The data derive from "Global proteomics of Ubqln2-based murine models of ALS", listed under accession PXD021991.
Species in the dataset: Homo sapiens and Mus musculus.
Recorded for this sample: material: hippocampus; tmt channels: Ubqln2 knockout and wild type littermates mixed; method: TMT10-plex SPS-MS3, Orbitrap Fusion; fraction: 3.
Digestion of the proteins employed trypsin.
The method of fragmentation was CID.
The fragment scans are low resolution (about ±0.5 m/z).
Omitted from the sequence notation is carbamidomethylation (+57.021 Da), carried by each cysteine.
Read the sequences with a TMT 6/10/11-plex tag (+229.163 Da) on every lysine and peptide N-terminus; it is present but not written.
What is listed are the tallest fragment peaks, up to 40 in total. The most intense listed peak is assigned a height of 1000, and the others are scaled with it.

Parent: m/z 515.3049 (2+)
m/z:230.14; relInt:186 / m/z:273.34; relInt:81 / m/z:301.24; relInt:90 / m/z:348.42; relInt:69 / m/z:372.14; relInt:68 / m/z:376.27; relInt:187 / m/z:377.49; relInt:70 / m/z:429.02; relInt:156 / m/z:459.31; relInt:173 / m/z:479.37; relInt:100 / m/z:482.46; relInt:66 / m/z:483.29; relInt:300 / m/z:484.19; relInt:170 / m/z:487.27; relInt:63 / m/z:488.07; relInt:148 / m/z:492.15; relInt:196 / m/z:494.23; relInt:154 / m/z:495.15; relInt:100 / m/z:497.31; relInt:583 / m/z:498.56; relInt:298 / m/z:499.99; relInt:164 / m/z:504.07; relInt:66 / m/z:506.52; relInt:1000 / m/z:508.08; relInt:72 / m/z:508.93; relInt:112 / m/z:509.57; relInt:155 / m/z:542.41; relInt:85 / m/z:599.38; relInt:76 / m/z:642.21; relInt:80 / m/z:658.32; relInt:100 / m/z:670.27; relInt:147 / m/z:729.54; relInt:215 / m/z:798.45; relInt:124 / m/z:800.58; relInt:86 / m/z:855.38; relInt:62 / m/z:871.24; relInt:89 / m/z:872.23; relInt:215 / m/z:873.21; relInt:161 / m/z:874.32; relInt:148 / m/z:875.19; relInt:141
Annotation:
y5: 488.07
y7 +GL: 658.32
y8 +A: 729.54
b2 +AA: 372.14
b3 +G: 429.02
b4 +L: 542.41
b5 +G: 599.38
b6 +A: 670.27
b7 +Q: 798.45
b8 +G: 855.38
a6: 642.21
b1 or y6++: 301.24
precursor-H2O++: 506.52
Ranked matches:
  AAGLGAQGR (prob. 99%)
PTMs: only the fixed ones; Molecular formula: C40[13C]4H77N14[15N]O13; Monoisotopic mass: 1028.5930 Da; Error: +2.2 ppm; Matched intensity: 36%; Backbone bonds with an ion: 8 of 8; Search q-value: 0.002; From protein: Inositol 1,4,5-trisphosphate-gated calcium channel ITPR3 (Itpr3, P70227); Position in protein: 332-340; Species: Mus musculus; Precursor neutral mass: 1028.595 Da